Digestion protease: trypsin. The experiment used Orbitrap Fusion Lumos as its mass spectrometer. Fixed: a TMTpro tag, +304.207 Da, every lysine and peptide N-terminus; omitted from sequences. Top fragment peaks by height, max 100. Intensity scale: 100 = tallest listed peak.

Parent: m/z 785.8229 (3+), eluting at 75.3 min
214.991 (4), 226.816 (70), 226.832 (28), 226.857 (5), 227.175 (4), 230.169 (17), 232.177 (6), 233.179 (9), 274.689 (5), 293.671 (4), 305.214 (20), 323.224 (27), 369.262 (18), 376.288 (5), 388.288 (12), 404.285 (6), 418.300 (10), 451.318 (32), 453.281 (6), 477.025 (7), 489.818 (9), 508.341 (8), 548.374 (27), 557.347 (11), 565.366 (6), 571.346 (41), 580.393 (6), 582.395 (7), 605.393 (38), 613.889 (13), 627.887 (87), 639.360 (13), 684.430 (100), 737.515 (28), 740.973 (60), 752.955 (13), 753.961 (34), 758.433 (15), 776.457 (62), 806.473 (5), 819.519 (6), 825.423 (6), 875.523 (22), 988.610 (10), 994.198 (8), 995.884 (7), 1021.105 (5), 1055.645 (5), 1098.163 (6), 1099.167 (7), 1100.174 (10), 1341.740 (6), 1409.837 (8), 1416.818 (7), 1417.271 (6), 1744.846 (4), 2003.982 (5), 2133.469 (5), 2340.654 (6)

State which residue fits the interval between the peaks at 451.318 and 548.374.
Observed 97.056, residue mass 97.053, matched to proline (P).

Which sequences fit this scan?
KPGSYLLLVGNGPK (99%)

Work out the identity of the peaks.
- y1 +K, 451.32
- y2 +P, 548.37
- y2++, 274.69
- y3 +G, 605.39
- y5 +GN, 776.46
- y6 +V, 875.52
- y7 +L, 988.61
- b1 +K, 737.52
- b1++, 369.26
- b4++ +PGS, 489.82
- b5++ +Y, 571.35
- b6++ +L, 627.89
- b7++ +L, 684.43
- b8++ +L, 740.97
- LL internal, 227.18
- whole tag, 305.21